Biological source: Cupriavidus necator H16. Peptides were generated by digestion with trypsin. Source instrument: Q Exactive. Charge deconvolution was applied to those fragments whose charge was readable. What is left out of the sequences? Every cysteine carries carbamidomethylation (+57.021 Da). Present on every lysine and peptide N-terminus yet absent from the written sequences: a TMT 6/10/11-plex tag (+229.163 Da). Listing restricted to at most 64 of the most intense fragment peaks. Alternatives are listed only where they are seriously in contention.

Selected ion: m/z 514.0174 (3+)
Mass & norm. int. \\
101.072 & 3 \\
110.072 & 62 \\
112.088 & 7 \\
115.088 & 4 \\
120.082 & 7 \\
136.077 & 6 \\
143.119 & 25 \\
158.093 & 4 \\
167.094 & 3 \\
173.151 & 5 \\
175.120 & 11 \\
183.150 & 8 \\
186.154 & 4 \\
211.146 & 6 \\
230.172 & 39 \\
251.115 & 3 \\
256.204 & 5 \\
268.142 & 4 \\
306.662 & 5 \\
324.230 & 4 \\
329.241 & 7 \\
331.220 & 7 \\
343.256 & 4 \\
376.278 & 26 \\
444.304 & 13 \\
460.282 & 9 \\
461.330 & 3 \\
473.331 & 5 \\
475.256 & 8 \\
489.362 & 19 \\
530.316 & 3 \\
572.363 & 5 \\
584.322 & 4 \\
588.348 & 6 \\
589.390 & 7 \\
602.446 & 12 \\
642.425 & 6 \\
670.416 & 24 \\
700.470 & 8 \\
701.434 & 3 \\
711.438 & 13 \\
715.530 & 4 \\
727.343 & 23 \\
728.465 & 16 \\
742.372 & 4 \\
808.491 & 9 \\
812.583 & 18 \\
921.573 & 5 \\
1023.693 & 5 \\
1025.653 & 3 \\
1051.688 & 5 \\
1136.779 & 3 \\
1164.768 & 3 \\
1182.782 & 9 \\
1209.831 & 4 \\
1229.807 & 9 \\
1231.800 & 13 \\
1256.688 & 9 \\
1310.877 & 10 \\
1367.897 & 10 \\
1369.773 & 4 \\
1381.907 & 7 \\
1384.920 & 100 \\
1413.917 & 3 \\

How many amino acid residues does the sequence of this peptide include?
Length: 9 residues.

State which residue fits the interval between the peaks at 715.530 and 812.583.
Peak-to-peak difference 97.053; matches proline (P), residue mass 97.053.

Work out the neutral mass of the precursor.
Take the m/z, subtract 1.00728, multiply what remains by 3, and you get 1539.030 Da.

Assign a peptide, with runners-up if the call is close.
TLQRPLLIK
P(correct): 99%
Other possibilities: none found

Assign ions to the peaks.
Imm-Q 101.072; Imm-R-NH3 112.088; tag ion 230.172; int. PLL 324.230; b1 331.220; y1 376.278; b2 444.304; y2 489.362; b3 572.363; y3 602.446; a4 700.470; b4-NH3 711.438; y4 715.530; b4 728.465; b5-NH3 808.491; y5 812.583; b6-NH3 921.573; a7 1023.693; b7 1051.688; a8 1136.779; b8 1164.768; y8 1209.831